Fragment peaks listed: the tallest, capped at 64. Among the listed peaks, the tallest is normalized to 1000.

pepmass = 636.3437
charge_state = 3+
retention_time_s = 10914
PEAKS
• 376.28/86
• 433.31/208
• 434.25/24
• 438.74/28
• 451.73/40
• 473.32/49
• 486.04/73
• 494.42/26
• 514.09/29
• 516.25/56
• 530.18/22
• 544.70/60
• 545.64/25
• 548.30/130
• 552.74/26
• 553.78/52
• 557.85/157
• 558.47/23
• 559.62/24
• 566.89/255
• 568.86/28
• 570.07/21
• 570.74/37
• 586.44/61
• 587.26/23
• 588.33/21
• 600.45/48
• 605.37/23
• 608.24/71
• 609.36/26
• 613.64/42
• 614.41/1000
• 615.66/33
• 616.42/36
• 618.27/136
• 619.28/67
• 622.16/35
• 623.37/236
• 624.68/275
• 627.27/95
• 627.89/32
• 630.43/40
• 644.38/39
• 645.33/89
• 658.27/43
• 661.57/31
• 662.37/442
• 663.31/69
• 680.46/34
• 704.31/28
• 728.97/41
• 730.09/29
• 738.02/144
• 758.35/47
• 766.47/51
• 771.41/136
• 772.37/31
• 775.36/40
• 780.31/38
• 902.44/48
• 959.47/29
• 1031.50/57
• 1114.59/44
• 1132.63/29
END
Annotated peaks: 376.28 y1; 433.31 y2; 548.30 y3; 662.37 y4; 775.36 y5; 438.74 y6(2+); 568.86 y8(2+); 658.27 b4; 771.41 b5; 902.44 b6; 451.73 b6(2+); 1031.50 b7; 516.25 b7(2+); 1132.63 b8; 566.89 b8(2+); 623.37 b9(2+); 738.02 b11(2+); 644.38 y4-H2O; 645.33 y4-NH3; 1114.59 b8-H2O; 557.85 b8-H2O(2+); 614.41 b9-H2O(2+); 434.25 y2 13C; 663.31 y4 13C; 772.37 b5 13C
Sequence: [TMT6plex]-DEIAIMETINN[Deamidated]GK[TMT6plex]
Reliability: 0.99
PTMs: a TMT 6/10/11-plex tag on the N-terminus, deamidation on N11 and a TMT 6/10/11-plex tag on K13; Chemical formula: C76[13C]8H141N17[15N]2O28S; Mass error: -1.6 ppm; Share of listed intensity explained: 65%; Bonds covered: 9 of 12; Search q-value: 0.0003; Protein: 4-trimethylaminobutyraldehyde dehydrogenase (Aldh9a1, Q9JLJ3); Location: 89-101

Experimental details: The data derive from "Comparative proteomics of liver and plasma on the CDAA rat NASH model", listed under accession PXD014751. The origin of the sample is Rattus norvegicus. Digested with trypsin. Mass spectrometer: Orbitrap Fusion Lumos. Fragmentation method: CID. The fragment scans are low resolution (about ±0.5 m/z).